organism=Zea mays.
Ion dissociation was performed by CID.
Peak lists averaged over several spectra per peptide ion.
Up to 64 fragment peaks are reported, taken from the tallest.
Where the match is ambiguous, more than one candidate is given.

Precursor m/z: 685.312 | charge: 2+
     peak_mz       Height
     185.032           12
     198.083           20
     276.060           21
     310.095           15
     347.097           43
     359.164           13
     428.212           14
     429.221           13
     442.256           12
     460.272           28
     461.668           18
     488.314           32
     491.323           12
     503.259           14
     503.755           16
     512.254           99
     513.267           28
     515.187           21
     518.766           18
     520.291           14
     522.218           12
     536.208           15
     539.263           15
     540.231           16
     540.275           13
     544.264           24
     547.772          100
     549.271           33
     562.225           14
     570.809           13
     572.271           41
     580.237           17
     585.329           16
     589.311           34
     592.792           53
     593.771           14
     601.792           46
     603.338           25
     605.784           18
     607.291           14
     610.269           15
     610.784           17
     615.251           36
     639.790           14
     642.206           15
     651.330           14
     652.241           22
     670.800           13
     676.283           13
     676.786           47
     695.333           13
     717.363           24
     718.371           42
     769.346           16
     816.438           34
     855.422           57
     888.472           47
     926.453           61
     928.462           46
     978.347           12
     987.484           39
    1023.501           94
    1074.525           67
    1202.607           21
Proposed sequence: C[Carbamidomethyl]DAPAHDDLLSR - firm
Modifications: carbamidomethylation on C1; Molecular formula: C55H88N18O21S; Calculated monoisotopic mass: 1368.6092 Da; Backbone bonds with an ion: 7 of 11
Fragment ions: y4 (488.314), y5 +D (603.338), y6 +D (718.371), y7 +H (855.422), y7++ (428.212), y8 +A (926.453), y9 +P (1023.501), y9++ (512.254), y10++ +A (547.772), b2 +C[Carbamidomethyl]D (276.060), b3 +A (347.097), b5 +PA (515.187), b6 +H (652.241), y5-H2O (585.329), y9-H2O++ (503.259), y9-NH3++ (503.755), y10-NH3++ (539.263), p-H2O++ (676.283), p-NH3++ (676.786), internal DLLS (429.221), internal PAHDD (536.208)